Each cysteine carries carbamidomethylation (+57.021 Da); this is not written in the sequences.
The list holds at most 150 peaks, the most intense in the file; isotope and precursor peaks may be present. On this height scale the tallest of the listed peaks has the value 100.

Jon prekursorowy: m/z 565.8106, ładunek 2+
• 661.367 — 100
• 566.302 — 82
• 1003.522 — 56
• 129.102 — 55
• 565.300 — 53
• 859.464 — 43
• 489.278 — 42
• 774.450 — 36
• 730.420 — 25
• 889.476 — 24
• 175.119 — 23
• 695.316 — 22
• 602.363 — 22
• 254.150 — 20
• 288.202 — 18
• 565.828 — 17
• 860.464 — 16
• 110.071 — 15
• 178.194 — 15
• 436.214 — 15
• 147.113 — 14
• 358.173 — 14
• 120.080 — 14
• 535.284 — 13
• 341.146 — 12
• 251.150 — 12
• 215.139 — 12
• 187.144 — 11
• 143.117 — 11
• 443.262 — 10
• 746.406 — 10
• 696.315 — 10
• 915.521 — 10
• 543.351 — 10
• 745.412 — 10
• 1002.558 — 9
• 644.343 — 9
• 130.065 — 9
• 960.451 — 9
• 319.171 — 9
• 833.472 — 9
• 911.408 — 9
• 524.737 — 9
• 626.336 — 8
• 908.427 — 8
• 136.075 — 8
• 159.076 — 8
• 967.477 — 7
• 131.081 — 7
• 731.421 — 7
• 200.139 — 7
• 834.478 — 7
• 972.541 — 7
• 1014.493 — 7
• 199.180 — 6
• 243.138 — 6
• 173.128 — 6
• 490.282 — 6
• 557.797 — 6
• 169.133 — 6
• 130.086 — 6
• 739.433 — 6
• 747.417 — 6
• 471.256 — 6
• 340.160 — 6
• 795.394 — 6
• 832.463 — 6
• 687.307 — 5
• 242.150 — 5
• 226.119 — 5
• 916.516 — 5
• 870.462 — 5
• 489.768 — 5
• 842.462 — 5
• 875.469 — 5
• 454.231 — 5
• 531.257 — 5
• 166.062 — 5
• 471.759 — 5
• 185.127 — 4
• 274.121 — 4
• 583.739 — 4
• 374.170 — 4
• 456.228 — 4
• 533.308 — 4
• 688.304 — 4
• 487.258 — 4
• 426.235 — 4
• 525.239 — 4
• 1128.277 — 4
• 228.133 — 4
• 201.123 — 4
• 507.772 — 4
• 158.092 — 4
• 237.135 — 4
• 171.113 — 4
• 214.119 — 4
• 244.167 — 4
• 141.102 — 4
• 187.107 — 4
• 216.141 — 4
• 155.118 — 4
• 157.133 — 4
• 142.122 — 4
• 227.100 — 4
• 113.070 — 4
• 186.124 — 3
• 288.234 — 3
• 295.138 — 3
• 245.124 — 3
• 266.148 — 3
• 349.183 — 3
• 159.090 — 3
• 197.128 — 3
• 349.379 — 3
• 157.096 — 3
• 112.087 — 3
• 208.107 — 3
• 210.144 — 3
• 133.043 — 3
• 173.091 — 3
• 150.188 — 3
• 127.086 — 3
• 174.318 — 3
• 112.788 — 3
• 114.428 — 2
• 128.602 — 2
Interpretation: ASIEQLGLGSR 99%
Mods: none; Calculated monoisotopic mass: 1129.6091 Da; Mass error: -2.2 ppm; Bond coverage: 7 of 10; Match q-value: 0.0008; Taxon: Homo sapiens
Marked peaks: Imm-R-NH3 = 112.09, a2 = 131.08, y1-NH3 = 158.09, b2 = 159.08, y1 = 175.12, int(GLG) = 228.13, a3 = 244.17, y2-NH3 = 245.12, b3-H2O = 254.15, y3 = 319.17, y5 = 489.28, y5 13C = 490.28, y6 = 602.36, y7 = 730.42, y7 13C = 731.42, y8 = 859.46, y8 13C = 860.46, y9 = 972.54

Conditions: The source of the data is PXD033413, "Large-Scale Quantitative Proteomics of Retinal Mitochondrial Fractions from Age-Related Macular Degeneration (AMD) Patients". The sample originates from Homo sapiens. Recorded for this sample: material: retinal pigment epithelium, organelle-enriched fraction; clinical group: no AMD (Minnesota Grading System stage 1). Proteins were proteolysed with trypsin. Analysis was carried out on Orbitrap Fusion Lumos.